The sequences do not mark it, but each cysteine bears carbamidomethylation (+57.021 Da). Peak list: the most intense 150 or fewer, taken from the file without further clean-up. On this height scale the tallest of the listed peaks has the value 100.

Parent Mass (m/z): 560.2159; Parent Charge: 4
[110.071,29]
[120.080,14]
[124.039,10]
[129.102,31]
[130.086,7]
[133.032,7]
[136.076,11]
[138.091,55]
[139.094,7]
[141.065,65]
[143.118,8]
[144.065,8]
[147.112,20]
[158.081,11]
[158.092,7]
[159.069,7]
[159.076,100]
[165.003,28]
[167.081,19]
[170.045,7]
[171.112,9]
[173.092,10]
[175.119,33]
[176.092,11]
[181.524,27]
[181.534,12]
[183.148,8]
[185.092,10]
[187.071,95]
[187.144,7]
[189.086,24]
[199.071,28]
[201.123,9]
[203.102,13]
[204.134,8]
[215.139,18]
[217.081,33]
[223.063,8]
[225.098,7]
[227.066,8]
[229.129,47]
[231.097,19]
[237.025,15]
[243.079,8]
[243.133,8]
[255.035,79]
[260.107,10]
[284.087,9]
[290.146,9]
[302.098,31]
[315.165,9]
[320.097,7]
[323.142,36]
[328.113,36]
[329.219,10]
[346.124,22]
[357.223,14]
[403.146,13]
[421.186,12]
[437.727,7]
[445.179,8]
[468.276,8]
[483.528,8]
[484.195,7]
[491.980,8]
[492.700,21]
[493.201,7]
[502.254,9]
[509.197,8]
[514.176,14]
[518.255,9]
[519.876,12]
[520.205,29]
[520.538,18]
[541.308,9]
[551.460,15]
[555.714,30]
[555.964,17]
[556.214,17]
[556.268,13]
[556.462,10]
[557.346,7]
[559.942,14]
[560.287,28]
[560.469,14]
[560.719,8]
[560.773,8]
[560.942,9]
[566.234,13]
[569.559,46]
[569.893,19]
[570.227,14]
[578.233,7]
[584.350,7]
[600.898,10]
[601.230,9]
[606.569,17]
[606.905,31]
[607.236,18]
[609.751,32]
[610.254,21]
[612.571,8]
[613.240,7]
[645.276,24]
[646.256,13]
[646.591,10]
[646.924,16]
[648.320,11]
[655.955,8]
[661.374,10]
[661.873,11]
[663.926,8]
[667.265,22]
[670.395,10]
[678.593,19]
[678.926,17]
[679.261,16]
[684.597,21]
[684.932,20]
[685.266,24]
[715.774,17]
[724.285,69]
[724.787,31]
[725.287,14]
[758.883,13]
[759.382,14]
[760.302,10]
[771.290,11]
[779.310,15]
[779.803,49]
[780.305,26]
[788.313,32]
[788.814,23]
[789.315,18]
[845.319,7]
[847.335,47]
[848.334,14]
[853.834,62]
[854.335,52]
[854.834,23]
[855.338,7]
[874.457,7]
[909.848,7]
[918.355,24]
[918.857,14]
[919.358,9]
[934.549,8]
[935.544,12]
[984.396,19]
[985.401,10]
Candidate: GEDTEMQNDSFHSDSHMDR
Confidence in the match: 99%
Mods: none | Chemical formula: C87H128N28O38S2 | Monoisotopic mass: 2236.8386 Da | Error: -1.8 ppm | Share of listed intensity explained: 58% | Bond coverage: 16 of 18 | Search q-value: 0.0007 | Protein: Protein IWS1 homolog (IWS1, Q96ST2)
Identified fragments: 175.119 [y(1)]; 290.146 [y(2)]; 421.186 [y(3)]; 645.276 [y(5)]; 323.142 [y(5)(2+)]; 760.302 [y(6)]; 847.335 [y(7)]; 984.396 [y(8)]; 492.700 [y(8)(2+)]; 566.234 [y(9)(2+)]; 609.751 [y(10)(2+)]; 667.265 [y(11)(2+)]; 445.179 [y(11)(3+)]; 724.285 [y(12)(2+)]; 788.313 [y(13)(2+)]; 853.834 [y(14)(2+)]; 569.559 [y(14)(3+)]; 918.355 [y(15)(2+)]; 612.571 [y(15)(3+)]; 646.256 [y(16)(3+)]; 684.597 [y(17)(3+)]; 187.071 [b(2)]; 302.098 [b(3)]; 403.146 [b(4)]; 158.092 [y(1)-17]; 715.774 [y(12)-17(2+)]; 779.310 [y(13)-18(2+)]; 779.803 [y(13)-17(2+)]; 845.319 [y(14)-17(2+)]; 909.848 [y(15)-17(2+)]; 284.087 [b(3)-18]; 514.176 [b(5)-18]; 159.076 [a(2)]; 555.714 [p-18(4+)]; 555.964 [p-17(4+)]; 189.086 [DT-28 internal]; 199.071 [DT-18 internal]; 203.102 [TE-28 internal]; 217.081 [DT internal]; 225.098 [HS internal]; 231.097 [TE internal]; 260.107 [MQ internal]; 328.113 [EDT-18 internal]; 346.124 [EDT internal]; 110.071 [immonium H]; 120.080 [immonium F]; 493.201 [y(8)(2+) isotope]; 556.214 [p-17(4+) isotope]; 556.462 [p-17(4+) 2nd isotope]; 569.893 [y(14)(3+) isotope]; 570.227 [y(14)(3+) 2nd isotope]; 610.254 [y(10)(2+) isotope]; 646.591 [y(16)(3+) isotope]; 646.924 [y(16)(3+) 2nd isotope]; 684.932 [y(17)(3+) isotope]; 685.266 [y(17)(3+) 2nd isotope]; 724.787 [y(12)(2+) isotope]; 725.287 [y(12)(2+) 2nd isotope]; 780.305 [y(13)-17(2+) isotope]; 788.814 [y(13)(2+) isotope]; 789.315 [y(13)(2+) 2nd isotope]; 848.334 [y(7) isotope]; 854.335 [y(14)(2+) isotope]; 854.834 [y(14)(2+) 2nd isotope]; 855.338 [y(14)(2+) 3rd isotope]; 918.857 [y(15)(2+) isotope]; 919.358 [y(15)(2+) 2nd isotope]; 985.401 [y(8) isotope]

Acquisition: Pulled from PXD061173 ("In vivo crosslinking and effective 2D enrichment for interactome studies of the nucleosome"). Organism of origin: Homo sapiens. Conditions of this sample: strain: K562; material: whole cells; treatment: in vivo crosslinking with DSBSO; dose: 2 mM DSBSO; extract: DBCO bead affinity enrichment of crosslinked peptides, size exclusion fractionation; fraction: SEC fraction 9. Digestion: trypsin. MS instrument: Orbitrap Eclipse | fragmentation: HCD.